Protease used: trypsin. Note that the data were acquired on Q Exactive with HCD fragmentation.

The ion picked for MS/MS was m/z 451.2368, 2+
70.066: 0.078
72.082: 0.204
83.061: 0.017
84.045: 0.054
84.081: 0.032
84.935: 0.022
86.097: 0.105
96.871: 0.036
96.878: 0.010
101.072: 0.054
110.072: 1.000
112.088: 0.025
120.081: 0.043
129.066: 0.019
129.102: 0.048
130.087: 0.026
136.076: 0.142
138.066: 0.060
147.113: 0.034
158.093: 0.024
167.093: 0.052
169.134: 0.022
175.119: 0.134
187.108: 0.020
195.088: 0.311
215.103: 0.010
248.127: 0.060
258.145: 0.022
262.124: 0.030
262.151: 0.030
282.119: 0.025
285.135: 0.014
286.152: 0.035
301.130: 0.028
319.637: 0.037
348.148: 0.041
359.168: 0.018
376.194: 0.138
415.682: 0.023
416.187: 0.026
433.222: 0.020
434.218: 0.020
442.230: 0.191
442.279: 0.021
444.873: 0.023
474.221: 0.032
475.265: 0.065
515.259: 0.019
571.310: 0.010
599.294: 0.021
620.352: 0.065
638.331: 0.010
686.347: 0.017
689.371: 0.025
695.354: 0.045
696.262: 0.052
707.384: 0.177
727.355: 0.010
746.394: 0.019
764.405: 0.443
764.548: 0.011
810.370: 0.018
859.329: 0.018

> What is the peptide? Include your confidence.
1. HGSGLFQR, probability 99%

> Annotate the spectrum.
immonium H: 110.07
y7+: 764.41
b2+: 195.09
p-H2O++: 442.23
y6+: 707.38
y1+: 175.12
immonium L/I: 86.10
y5+: 620.35
immonium Q: 101.07
immonium Q-NH3: 84.05
a2+: 167.09
immonium F: 120.08
y2-NH3+: 286.15
b3+: 282.12
y6-H2O+: 689.37
immonium R-NH3: 112.09
y1-NH3+: 158.09
int. SGL: 258.15
b6+: 599.29
b5-H2O+: 434.22
y3-NH3+: 433.22
y7-H2O+: 746.39
b7+: 727.36

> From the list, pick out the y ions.
y1, y5, y6 and y7.